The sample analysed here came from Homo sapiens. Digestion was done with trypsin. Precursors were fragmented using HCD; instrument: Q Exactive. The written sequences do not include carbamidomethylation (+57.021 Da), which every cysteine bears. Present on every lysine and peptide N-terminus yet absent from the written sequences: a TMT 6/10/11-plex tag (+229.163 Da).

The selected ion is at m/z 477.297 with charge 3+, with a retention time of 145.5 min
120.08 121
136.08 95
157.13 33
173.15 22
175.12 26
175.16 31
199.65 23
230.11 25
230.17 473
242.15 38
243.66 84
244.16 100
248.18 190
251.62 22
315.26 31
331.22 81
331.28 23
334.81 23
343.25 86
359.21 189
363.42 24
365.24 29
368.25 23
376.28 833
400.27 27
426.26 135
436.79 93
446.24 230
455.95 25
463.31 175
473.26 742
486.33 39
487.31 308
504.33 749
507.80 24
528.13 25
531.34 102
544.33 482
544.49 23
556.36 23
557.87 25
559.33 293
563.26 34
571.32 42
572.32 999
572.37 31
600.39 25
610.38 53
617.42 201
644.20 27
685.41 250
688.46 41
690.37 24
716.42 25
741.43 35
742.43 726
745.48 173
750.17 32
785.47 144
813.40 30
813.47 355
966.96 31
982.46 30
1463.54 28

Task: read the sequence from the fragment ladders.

Precursor at m/z 477.297 and 3+, hence neutral mass 1428.869 Da.

y series read C-terminus first; origin at water plus a proton (19.018):
y1 376.28: +357.26 = K(+229.16)
y2 504.33: +128.05 = Q
y3 617.42: +113.09 = L/I
y4 688.46: +71.04 = A
y5 745.48: +57.02 = G
Taking the last y ion from MH+ leaves 684.40 = an open gap

b series, read from the N-terminus, starting from a proton (1.007):
b1 359.21: +358.20 = E with the terminal +229.16
b2 473.26: +114.05 = N
b3 572.32: +99.06 = V
b4 685.41: +113.09 = L/I
b5 742.43: +57.02 = G
b6 813.47: +71.04 = A
From the end of the b ladder to the whole peptide (MH+, less water): 598.40 = an open gap

matched_peptide = ENVLGALQK; calculated_mass = 1428.871 Da. Telling L from I takes more than these masses.

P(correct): 99%
Annotation: [(572.32, "b3"), (376.28, "y1"), (504.33, "y2"), (473.26, "b2"), (742.43, "b5"), (544.33, "a3"), (230.17, "cleaved tag"), (813.47, "b6"), (487.31, "y2-NH3"), (685.41, "b4"), (617.42, "y3"), (359.21, "b1"), (745.48, "y5"), (785.47, "a6"), (244.16, "y2-NH3^2"), (331.22, "a1"), (688.46, "y4"), (486.33, "y2-H2O"), (242.15, "int. LQ"), (600.39, "y3-NH3")]